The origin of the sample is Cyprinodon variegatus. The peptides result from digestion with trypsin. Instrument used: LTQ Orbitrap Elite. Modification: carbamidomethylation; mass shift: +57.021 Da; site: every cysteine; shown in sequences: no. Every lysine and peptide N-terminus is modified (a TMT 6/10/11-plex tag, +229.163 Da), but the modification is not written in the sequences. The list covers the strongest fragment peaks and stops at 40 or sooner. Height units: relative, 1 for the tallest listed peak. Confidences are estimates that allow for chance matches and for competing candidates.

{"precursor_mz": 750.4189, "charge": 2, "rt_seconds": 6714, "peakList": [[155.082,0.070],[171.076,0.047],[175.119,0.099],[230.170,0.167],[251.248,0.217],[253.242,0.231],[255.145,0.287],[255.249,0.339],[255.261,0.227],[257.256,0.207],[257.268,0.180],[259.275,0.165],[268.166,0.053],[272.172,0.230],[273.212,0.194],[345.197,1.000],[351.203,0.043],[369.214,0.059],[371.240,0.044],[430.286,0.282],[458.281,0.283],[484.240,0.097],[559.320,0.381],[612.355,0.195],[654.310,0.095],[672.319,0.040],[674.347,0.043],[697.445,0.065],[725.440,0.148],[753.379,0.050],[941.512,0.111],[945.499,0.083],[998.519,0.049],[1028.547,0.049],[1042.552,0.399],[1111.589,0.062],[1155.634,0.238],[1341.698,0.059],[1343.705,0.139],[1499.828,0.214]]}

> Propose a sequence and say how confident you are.
DIPGLTDSTVPR
Chance of being right: 0.99

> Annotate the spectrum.
345.197 b1 | 1042.552 y10 | 559.320 y5 | 255.145 y2-NH3 | 458.281 b2 | 430.286 a2 | 1155.634 y11 | 272.172 y2 | 1499.828 p | 612.355 b4 | 230.170 intact tag | 725.440 b5 | 941.512 b7 | 175.119 y1 | 484.240 internal PGLTD | 945.499 y9 | 155.082 internal PG | 697.445 a5 | 1111.589 b9-H2O | 369.214 internal PGLT | 268.166 internal IPG | 1028.547 b8 | 371.240 y3 | 674.347 y6

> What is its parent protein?
40S ribosomal protein S6 (A0A3Q2FT16), residues 120 to 131.

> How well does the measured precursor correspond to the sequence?
Theoretical m/z = 750.4170, thus error = +2.6 ppm.

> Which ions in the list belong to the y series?
y1, y2, y3, y5, y6, y9, y10 and y11.

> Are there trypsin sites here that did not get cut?
The peptide contains none.